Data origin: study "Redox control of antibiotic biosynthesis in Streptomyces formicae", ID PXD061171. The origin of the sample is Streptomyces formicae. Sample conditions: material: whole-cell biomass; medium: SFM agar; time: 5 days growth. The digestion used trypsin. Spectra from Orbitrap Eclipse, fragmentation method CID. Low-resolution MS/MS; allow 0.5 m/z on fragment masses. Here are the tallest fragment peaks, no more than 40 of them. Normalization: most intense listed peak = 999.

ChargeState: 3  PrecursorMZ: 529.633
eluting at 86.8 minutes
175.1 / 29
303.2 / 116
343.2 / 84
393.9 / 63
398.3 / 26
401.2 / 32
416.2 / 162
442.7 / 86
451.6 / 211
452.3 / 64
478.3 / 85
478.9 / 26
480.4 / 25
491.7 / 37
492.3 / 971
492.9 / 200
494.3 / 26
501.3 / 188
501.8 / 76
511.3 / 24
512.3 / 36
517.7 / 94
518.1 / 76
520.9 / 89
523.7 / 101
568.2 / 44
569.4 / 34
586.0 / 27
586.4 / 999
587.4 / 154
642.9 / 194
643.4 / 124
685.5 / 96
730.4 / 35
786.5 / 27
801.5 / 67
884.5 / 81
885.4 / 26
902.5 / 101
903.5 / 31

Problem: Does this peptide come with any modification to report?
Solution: Yes. What should be reported: a TMTpro tag on the N-terminus.

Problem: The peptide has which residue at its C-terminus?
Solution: Arginine (R)

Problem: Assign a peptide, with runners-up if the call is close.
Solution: (tmtpro)-YFDATVGLLQR
Confidence: almost certain
Runners-up: none close

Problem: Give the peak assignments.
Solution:
y1	175.1
y2	303.2
y3	416.2
y6	685.5
y6++	343.2
y7	786.5
y7++	393.9
b3	730.4
b4	801.5
b5	902.5
b5++	451.6
b6++	501.3
b9++	642.9
y3-H2O	398.3
y4-H2O	511.3
y4-NH3	512.3
b5-H2O	884.5
b5-H2O++	442.7
b6-H2O++	492.3
b7-H2O++	520.9
y5 or b8++	586.4
prec-H2O+++	523.7
b5-H2O isotope	885.4
b5 isotope	903.5

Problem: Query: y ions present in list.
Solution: y1, y2, y3, y6 and y7.